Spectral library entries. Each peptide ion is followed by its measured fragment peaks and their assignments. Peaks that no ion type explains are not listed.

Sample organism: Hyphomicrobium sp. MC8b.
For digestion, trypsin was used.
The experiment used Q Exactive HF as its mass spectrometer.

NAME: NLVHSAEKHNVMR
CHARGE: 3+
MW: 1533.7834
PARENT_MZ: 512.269
mass/charge	I(rel) (%)	ion
110.07	100.00	immonium H
112.09	2.89	immonium R-17
131.08	4.75	int. SA-28
158.09	3.72	y1-17
159.08	4.12	int. SA
175.12	26.66	y1
186.12	3.33	int. NV-28
197.10	3.08	int. HS-28
200.14	86.18	a2
209.14	4.44	int. VH-28
211.11	2.84	b2-17
214.12	3.02	int. NV
225.10	23.88	int. HS
228.13	29.66	b2
237.13	21.56	int. VH
289.13	4.95	y2-17
306.16	9.95	y2
327.20	9.17	b3
328.67	18.05	y5^2
405.23	5.38	y3
500.25	3.16	b9-17^2
502.25	5.22	y4-17
519.27	36.08	y4
536.27	12.71	y9^2
595.79	5.26	y10-18^2
604.80	8.82	y10^2
656.33	32.15	y5
784.42	16.80	y6
913.47	3.40	y7
984.51	16.82	y8
1071.54	36.69	y9
//
Confidence: 99%